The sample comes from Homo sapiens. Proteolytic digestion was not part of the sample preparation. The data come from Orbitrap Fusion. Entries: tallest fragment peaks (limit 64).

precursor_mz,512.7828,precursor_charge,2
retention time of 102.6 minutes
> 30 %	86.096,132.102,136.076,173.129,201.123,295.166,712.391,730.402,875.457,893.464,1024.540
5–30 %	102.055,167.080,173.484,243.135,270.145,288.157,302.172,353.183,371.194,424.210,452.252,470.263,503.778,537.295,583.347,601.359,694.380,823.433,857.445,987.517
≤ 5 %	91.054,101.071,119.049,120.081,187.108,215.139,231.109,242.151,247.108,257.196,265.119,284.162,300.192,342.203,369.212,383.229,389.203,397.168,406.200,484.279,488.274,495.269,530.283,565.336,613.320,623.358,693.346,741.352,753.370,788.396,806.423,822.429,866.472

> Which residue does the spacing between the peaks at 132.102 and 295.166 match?
Between the peaks lies a gap of 163.064, matching tyrosine (Y), for which the residue mass is 163.063.

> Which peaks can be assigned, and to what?
86.10 [immonium L/I]; 102.06 [immonium E]; 132.10 [y1]; 136.08 [immonium Y]; 173.13 [a2]; 187.11 [int(SV)]; 201.12 [b2]; 215.14 [int(LE-CO)]; 243.14 [int(LE)]; 270.15 [int(VTS-H2O)]; 284.16 [b3-H2O]; 288.16 [int(VTS)]; 295.17 [y2]; 300.19 [int(SVL)]; 302.17 [b3]; 342.20 [int(VLE)]; 371.19 [b4-H2O]; 389.20 [b4]; 406.20 [y3-H2O]; 424.21 [y3]; 470.26 [b5-H2O]; 488.27 [b5]; 503.78 [precursor-H2O^2]; 537.30 [y4]; 583.35 [b6-H2O]; 601.36 [b6]; 712.39 [b7-H2O]; 730.40 [b7]; 806.42 [y7-H2O]; 875.46 [b8-H2O]; 893.46 [b8]

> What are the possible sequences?
TVTSVLEYL
P(correct): 99%

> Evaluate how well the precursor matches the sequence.
That is an error of +2.2 ppm, since the calculated m/z is 512.7817.

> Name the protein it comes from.
Gem-associated protein 2 (GEMIN2, O14893), residues 190 to 198.